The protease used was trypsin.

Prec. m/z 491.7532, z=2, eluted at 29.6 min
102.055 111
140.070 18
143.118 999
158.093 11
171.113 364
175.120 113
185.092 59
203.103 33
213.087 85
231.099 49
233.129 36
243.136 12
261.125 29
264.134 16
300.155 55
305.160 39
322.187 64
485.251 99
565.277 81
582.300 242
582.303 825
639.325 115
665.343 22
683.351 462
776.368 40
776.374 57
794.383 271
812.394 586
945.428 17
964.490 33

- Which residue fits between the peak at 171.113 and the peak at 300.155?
  The two peaks differ by 129.042; this matches glutamate (E), residue mass 129.043.

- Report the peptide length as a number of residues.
  8 residues.

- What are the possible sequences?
    GLETPYFR [near certain, 99%]

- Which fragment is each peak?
  imm E at 102.055, a(2) at 143.118, y(1)-NH3 at 158.093, b(2) at 171.113, y(1) at 175.120, int. ET-CO at 203.103, int. ET-H2O at 213.087, int. ET at 231.099, int. PY-CO at 233.129, int. LE at 243.136, int. PY at 261.125, b(3) at 300.155, y(2)-NH3 at 305.160, y(2) at 322.187, y(3) at 485.251, y(4)-NH3 at 565.277, y(4) at 582.303, y(5)-H2O at 665.343, y(5) at 683.351, y(6)-H2O at 794.383, y(6) at 812.394

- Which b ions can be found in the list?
  b2 and b3.

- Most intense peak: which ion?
  m/z 143.118: a(2), the first 2 residues (GL), charge 1+, minus CO.